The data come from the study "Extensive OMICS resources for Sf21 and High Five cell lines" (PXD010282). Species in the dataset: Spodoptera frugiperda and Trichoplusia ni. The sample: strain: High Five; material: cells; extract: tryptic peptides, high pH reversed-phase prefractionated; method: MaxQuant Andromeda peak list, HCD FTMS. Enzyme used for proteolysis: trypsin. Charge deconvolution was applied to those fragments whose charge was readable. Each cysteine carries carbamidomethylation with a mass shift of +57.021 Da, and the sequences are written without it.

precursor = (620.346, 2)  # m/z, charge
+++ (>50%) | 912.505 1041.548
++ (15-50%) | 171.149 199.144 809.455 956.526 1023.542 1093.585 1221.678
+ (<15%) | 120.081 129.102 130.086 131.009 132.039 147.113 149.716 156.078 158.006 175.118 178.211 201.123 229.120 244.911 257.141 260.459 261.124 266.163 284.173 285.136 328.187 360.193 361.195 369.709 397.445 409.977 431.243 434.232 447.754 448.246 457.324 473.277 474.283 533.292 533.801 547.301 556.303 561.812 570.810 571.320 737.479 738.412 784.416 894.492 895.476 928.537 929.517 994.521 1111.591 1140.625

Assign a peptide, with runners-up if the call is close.
VVEPLRDFHK
Posterior probability: 99%

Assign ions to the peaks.
912.505 y7, 1041.548 y8, 171.149 a2, 809.455 b7, 199.144 b2, 956.526 b8, 1023.542 y8-18, 1093.585 b9, 147.113 y1, 895.476 y7-17, 431.243 y3, 570.810 y9^2, 129.102 y1-18, 1140.625 y9, 285.136 int FH, 447.754 y7-18^2, 284.173 y2, 448.246 y7-17^2, 120.081 imm(F), 130.086 y1-17, 547.301 b9^2, 328.187 b3, 894.492 y7-18, 266.163 y2-18, 561.812 y9-18^2, 201.123 int VE-28, 257.141 int FH-28, 229.120 int VE